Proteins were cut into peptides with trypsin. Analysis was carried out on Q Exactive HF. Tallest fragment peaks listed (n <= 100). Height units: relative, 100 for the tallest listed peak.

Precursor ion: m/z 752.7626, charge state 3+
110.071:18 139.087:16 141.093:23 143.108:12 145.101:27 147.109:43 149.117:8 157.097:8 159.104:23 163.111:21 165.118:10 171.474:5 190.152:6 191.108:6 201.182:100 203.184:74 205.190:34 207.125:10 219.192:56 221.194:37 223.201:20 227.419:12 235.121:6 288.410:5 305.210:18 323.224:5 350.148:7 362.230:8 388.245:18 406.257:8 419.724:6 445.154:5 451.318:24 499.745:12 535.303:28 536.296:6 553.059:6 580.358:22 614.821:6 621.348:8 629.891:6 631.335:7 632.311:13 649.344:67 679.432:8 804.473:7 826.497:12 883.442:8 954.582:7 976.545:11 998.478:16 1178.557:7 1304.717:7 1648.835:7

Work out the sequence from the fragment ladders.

In neutral form, the 3+ precursor at m/z 752.7626 has a mass of 2255.266 Da.

With water plus a proton (19.018) as the starting point, the y ladder from the C-terminus reads:
y1 451.318: +432.300 = K(+304.21)
y2 580.358: +129.040 = E
y3 679.432: +99.074 = V
y4 826.497: +147.065 = F
How far from the last y ion to MH+? 1429.78 = a gap of unknown composition

b ladder (N-terminus first), start = proton (1.007):
b1 406.257: +405.250 = T with the terminal +304.21
b2 535.303: +129.046 = E
b3 649.344: +114.041 = N
b5 883.442: +234.098 = a gap, perhaps A + Y, or F + S, or H + P
b6 998.478: +115.036 = D

Across the two ladders, b 998.478 to the complement of y 826.497: 432.31 = K(+304.21)

Combined: (itraq8)-TEN[234.098]DK(itraq8)FVEK(itraq8). These steps give only the mass of each gap.

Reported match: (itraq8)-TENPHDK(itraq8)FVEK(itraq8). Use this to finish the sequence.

PH accounts for the 234.098 gap (calc. 234.112).
Its calculated mass is 2255.268 Da, and the precursor gives 2255.266.

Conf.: confident, 99%
Fragment matches: b3 649.344; b2 535.303; y1 451.318; y2 580.358; H immonium 110.071; tag ion 305.210; b6 998.478; b3-NH3 632.311; b6²⁺ 499.745; y4 826.497; a3 621.348; b1 406.257; y3 679.432; b5 883.442; y8²⁺ 804.473; b3-H2O 631.335; int. PHD 350.148; y5²⁺ 629.891